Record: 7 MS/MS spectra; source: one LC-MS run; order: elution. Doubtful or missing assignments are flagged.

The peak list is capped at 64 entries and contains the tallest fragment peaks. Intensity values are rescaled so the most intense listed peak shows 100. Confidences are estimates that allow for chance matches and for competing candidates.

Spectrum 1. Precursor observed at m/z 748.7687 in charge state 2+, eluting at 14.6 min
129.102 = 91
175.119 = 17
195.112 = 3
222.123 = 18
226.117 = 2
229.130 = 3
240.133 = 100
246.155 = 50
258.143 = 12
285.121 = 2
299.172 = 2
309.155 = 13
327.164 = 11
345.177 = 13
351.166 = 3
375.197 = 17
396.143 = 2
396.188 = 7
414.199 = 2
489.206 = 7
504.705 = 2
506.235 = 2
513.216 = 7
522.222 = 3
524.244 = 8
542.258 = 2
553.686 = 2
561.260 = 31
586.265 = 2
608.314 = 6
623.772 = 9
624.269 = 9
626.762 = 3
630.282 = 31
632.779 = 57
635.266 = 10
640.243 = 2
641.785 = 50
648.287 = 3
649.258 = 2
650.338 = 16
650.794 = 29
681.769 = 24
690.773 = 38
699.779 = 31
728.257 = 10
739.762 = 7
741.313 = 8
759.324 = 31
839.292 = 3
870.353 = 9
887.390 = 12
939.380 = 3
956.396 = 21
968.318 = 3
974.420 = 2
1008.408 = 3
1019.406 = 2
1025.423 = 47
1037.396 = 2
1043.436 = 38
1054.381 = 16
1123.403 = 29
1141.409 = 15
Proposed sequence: EKSS[Phospho]QES[Phospho]GEEAR (confidence 0.90); EKS[Phospho]SQES[Phospho]GEEAR (confidence 0.05)
The site of the modification is ambiguous.
Chemical formula: C51H87N17O31P2 | Calculated monoisotopic mass: 1495.5229 Da | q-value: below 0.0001 | Measured neutral mass: 1495.523 Da | Order not fixed by the main ion series: E1-K2, S4-E6, G8-E9
Peaks accounted for (first sequence): y1 at 175.119; y2 at 246.155; y3 at 375.197; y5 at 561.260; y6 at 728.257; b2 at 258.143; b3 at 345.177; y2-NH3 at 229.130; y6-H3PO4 at 630.282; y7-H3PO4 at 759.324; y7-H2O at 839.292; y8-H3PO4 at 887.390; y9-H3PO4 at 1054.381; y10-H3PO4 at 1141.409; b2-H2O at 240.133; b3-H2O at 327.164; b4-H3PO4 at 414.199; b5-H3PO4 at 542.258; parent-H3PO4 2+ at 699.779; parent-H2O 2+ at 739.762

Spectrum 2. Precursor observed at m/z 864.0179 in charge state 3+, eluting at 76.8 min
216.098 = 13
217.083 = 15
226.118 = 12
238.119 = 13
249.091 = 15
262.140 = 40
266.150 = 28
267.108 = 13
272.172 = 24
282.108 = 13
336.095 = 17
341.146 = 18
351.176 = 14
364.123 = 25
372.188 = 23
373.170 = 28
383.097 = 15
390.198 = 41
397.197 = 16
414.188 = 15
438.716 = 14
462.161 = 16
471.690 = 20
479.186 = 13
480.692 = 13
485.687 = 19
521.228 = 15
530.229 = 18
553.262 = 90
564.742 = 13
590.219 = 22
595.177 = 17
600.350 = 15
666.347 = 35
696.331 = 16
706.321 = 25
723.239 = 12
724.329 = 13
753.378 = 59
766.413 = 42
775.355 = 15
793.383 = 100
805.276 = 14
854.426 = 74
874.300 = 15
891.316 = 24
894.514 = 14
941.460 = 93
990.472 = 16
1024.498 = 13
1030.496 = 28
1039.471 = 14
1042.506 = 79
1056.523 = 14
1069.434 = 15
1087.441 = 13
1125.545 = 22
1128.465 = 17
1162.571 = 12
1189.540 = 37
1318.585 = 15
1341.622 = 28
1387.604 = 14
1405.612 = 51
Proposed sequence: QSS[Phospho]PDQVS[Phospho]PVSEM[Oxidation]TSTSLYQDK (confidence 0.95)
Chemical formula: C100H162N26O48P2S | Calculated monoisotopic mass: 2589.0231 Da | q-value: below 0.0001 | Measured neutral mass: 2589.032 Da | Order not fixed by the main ion series: Q1-S2, P4-D5, V7-V10, D21-K22
Peaks accounted for: y2 at 262.140; y3 at 390.198; y4 at 553.262; y5 at 666.347; y6 at 753.378; y7 at 854.426; y8 at 941.460; y9 at 1042.506; y10 at 1189.540; y11 at 1318.585; y12 at 1405.612; b2 at 216.098; b3 at 383.097; b5 at 595.177; b6 at 723.239; y3-H2O at 372.188; y3-NH3 at 373.170; y9-H2O at 1024.498; y10-CH4SO at 1125.545; y12-CH4SO at 1341.622; y12-H2O at 1387.604; b7-H3PO4 at 724.329; b7-NH3 at 805.276; b10-H3PO4 at 1087.441; internal-SE at 217.083; internal-M[Oxidation]T at 249.091; internal-PDQ at 341.146

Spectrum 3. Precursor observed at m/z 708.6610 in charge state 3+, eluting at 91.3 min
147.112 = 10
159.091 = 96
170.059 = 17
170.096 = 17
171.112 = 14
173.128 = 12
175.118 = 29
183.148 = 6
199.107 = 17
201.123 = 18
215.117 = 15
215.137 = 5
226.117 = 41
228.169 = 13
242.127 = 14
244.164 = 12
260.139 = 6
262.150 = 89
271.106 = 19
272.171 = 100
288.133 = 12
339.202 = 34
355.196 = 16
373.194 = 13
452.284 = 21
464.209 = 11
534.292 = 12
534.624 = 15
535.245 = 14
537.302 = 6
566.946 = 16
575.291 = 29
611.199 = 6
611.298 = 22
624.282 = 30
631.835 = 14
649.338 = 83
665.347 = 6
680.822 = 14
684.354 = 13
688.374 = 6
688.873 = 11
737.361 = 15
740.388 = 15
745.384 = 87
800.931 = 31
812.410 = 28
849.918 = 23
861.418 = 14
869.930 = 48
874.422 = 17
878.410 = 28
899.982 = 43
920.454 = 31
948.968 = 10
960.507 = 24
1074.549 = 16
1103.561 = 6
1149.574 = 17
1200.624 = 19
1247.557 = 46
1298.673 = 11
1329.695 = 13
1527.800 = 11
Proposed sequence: WTDGSLS[Phospho]PPTKEPLASDSR (confidence 0.95)
Chemical formula: C88H139N24O35P | Calculated monoisotopic mass: 2122.9572 Da | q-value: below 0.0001 | Protein match: Rho guanine nucleotide exchange factor 11 (ARHGEF11, G7ME17) | Residues: 1514-1532 | Measured neutral mass: 2122.961 Da | Order not fixed by the main ion series: W1-T2, D3-S7, T10-K11, P13-L14, S16-D17
Peaks accounted for: y1 at 175.118; y2 at 262.150; y4 at 464.209; y5 at 535.245; y7 at 745.384; y7 2+ at 373.194; y8 at 874.422; y10 at 1103.561; y11 at 1200.624; y12 2+ at 649.338; b2 at 288.133; y14-H3PO4 2+ at 740.388; y16-H3PO4 2+ at 812.410; y17-H3PO4 2+ at 869.930; y18-H3PO4 2+ at 920.454; a2 at 260.139; internal-PT-CO at 171.112; internal-SL-CO at 173.128; internal-PT at 199.107; internal-SL at 201.123; internal-KEP at 355.196; immonium W at 159.091

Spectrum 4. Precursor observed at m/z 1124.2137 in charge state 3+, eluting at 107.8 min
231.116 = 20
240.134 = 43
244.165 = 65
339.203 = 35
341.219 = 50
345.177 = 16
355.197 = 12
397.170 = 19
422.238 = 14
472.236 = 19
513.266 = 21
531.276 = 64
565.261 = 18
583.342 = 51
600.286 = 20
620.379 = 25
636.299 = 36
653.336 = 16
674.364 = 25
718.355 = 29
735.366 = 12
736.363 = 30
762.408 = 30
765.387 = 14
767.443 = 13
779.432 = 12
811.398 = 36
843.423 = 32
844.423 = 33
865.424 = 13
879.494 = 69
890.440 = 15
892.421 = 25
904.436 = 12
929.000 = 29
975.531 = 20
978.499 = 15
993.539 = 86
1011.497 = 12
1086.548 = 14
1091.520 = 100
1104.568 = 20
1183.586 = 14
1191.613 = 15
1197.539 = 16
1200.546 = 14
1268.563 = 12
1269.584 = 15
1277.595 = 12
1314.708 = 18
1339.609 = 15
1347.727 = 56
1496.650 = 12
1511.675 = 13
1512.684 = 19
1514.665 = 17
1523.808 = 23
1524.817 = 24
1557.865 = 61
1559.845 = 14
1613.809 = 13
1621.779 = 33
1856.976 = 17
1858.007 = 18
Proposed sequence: TPGPPSAQSS[Phospho]PIDAQPAMPLPQKDPAQPLEPK (confidence 0.65); TPGPPSAQS[Phospho]SPIDAQPAMPLPQKDPAQPLEPK (confidence 0.15); T[Phospho]PGPPSAQSSPIDAQPAMPLPQKDPAQPLEPK (confidence 0.05)
The site of the modification is ambiguous.
Measured neutral mass: 3369.619 Da
Peaks accounted for (first sequence): y2 at 244.165; y5 at 583.342; y8 at 879.494; y12 at 1347.727; y12 2+ at 674.364; y14 at 1557.865; y14 2+ at 779.432; y17 at 1856.976; y17 2+ at 929.000; b8 at 736.363; b12 at 1200.546; b15 at 1514.665; y3-H2O at 355.197; b8-H2O at 718.355; b10-H3PO4 at 892.421; b15-H2O at 1496.650; internal-LPQ at 339.203

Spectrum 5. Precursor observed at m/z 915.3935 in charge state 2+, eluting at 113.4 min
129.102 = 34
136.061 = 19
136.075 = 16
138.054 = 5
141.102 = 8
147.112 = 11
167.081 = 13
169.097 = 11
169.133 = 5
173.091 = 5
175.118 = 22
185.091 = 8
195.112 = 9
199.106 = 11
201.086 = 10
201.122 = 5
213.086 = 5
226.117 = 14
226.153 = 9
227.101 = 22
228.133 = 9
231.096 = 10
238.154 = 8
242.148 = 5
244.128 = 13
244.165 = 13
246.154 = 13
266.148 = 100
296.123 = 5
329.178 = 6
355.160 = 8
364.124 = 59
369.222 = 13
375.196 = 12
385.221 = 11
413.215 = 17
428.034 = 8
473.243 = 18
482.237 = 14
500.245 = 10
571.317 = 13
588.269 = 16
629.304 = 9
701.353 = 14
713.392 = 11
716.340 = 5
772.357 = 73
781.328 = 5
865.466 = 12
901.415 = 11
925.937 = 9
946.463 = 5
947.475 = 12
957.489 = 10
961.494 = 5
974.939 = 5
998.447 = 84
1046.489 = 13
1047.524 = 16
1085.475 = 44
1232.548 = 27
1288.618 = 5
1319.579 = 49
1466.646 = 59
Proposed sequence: S[Phospho]PVFSFSPEPGAGDEAR (confidence 0.99)
Chemical formula: C77H113N20O30P | Calculated monoisotopic mass: 1828.7669 Da | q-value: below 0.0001 | Measured neutral mass: 1828.772 Da | Order not fixed by the main ion series: S1-V3, P8-E9, P10-D14
Peaks accounted for: y1 at 175.118; y2 at 246.154; y3 at 375.196; y8 at 772.357; y10 at 998.447; y11 at 1085.475; y12 at 1232.548; y13 at 1319.579; y14 at 1466.646; b3 at 364.124; b2-H3PO4 at 167.081; b3-H3PO4 at 266.148; b4-H3PO4 at 413.215; b5-H3PO4 at 500.245; internal-EA-CO at 173.091; internal-SP at 185.091; internal-PE-CO at 199.106; internal-EA at 201.086; internal-PGA at 226.117; internal-PE at 227.101; internal-EPGA at 355.160

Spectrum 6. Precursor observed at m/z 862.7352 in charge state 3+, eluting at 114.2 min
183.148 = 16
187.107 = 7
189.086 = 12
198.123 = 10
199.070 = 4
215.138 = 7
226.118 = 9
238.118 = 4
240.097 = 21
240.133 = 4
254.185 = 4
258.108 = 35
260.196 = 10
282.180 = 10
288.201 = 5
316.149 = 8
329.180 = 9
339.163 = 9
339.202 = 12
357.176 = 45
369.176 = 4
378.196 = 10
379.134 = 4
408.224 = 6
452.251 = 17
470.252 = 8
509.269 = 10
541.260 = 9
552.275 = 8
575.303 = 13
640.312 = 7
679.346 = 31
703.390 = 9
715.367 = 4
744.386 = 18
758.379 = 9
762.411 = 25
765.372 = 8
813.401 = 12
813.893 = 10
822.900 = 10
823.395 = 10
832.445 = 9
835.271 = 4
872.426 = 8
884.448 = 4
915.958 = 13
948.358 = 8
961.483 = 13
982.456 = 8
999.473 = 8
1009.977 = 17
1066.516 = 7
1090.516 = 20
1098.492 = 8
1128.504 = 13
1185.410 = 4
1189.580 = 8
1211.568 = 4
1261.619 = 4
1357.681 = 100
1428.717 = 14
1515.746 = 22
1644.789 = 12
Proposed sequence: TSS[Phospho]VLGMSVESAPAVEEEKGEELK (confidence 0.95)
Chemical formula: C105H177N26O45PS | Calculated monoisotopic mass: 2585.1819 Da | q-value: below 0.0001 | Measured neutral mass: 2585.184 Da | Order not fixed by the main ion series: T1-S2, S3-V4, G6-M7, P13-A14, G20-E22, L23-K24
Peaks accounted for: y2 at 260.196; y5 at 575.303; y6 at 703.390; y7 at 832.445; y8 at 961.483; y9 at 1090.516; y10 at 1189.580; y12 at 1357.681; y12 2+ at 679.346; y13 at 1428.717; y14 at 1515.746; y14 2+ at 758.379; y15 at 1644.789; y15 2+ at 822.900; y16 2+ at 872.426; y17 2+ at 915.958; y19 2+ at 1009.977; y20 2+ at 1066.516; b2 at 189.086; y15-H2O 2+ at 813.893; b3-H3PO4 at 258.108; b4-H3PO4 at 357.176; b5-H3PO4 at 470.252; internal-SV at 187.107; internal-APA at 240.133; internal-SVE at 316.149; internal-APAV at 339.202; y15 2+ 13C at 823.395

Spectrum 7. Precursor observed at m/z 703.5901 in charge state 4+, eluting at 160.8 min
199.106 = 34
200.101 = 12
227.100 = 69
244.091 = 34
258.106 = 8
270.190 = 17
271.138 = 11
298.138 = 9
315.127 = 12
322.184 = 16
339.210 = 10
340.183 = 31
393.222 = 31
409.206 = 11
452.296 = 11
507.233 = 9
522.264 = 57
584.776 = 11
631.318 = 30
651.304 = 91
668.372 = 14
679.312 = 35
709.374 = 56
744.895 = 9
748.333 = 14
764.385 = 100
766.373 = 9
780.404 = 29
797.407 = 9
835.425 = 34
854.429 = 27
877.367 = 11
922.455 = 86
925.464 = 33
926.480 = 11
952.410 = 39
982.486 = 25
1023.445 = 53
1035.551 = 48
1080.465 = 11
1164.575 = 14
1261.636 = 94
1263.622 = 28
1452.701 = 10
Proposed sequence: RLS[Phospho]LESEGAGEGAAAAPELSALEEAFR (confidence 0.90)
Chemical formula: C116H188N33O46P | Calculated monoisotopic mass: 2810.3124 Da | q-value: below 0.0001 | Measured neutral mass: 2810.331 Da | Order not fixed by the main ion series: R1-L2, S3-E5, S6-G8, E11-A16, F26-R27
Peaks accounted for: y2 at 322.184; y3 at 393.222; y4 at 522.264; y5 at 651.304; y6 at 764.385; y7 at 835.425; y8 at 922.455; y9 at 1035.551; y10 at 1164.575; y11 at 1261.636; y11 2+ at 631.318; b2 at 270.190; b5 at 679.312; b8 at 952.410; b9 at 1023.445; b10 at 1080.465; y7-H2O 2+ at 409.206; b3-H3PO4 at 339.210; b4-H3PO4 at 452.296; b6-H3PO4 at 668.372; b6-H2O at 748.333; b7-H3PO4 at 797.407; b7-H2O at 877.367; b8-H3PO4 at 854.429; b9-H3PO4 at 925.464; b10-H3PO4 at 982.486; b12-H3PO4 2+ at 584.776; b16-H3PO4 at 1452.701; internal-PE-CO at 199.106; internal-GAA at 200.101; internal-PE at 227.100; internal-GEG at 244.091; internal-EGA at 258.106; internal-GAAA at 271.138; internal-APE at 298.138; internal-EGAG at 315.127; internal-PEL at 340.183

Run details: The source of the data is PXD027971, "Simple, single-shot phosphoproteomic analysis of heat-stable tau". The study's record names Macaca mulatta and Rattus norvegicus. The study develops an antibody-free, single-shot LC-MS/MS method to profile phosphorylation across the whole heat-stable tau protein, first in young versus aged rat frontal cortex and then in rhesus macaque prefrontal cortex. Macaques of different ages, young (<18 years) and aged (>18 years), including an aged animal with known low tau phosphorylation, were analysed. Each sample was run as total lysate and after TiO2 phosphopeptide enrichment, using either DTT or TCEP reduction. Sample conditions: material: dorsolateral prefrontal cortex; time: 25.3 years of age; age group: aged; extract: heat-stable fraction, TiO2 phosphopeptide enrichment. Proteins were digested with trypsin. Measured on Q Exactive.